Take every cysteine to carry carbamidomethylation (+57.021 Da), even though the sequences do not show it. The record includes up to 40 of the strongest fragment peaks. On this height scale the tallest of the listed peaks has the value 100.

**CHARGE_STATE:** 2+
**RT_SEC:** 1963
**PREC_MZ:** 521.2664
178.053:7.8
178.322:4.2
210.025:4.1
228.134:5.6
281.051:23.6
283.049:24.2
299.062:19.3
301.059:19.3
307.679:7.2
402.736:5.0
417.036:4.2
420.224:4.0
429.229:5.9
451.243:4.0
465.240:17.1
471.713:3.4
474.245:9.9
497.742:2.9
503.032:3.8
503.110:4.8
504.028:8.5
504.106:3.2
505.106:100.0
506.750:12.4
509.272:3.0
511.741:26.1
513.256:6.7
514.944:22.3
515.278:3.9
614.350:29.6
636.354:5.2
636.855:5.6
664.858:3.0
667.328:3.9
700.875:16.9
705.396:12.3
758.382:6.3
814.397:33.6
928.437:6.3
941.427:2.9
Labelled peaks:
- 228.134: b2
- 667.328: y5
- 814.397: y6
- 928.437: y7
Sequences that fit: {"INFDEYIK": "65%"}
Observed mass: 1040.518 Da

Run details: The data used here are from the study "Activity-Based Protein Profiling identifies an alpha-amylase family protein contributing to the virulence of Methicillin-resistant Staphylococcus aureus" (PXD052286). Organism: Staphylococcus aureus. Conditions of this sample: strain: USA300 JE2; material: cells; medium: tryptic soy agar with 100 mM MgCl2; time: 24 h growth; extract: streptavidin enrichment of probe-labelled proteins. Protease for the digest: trypsin. Instrument: LTQ Orbitrap, CID.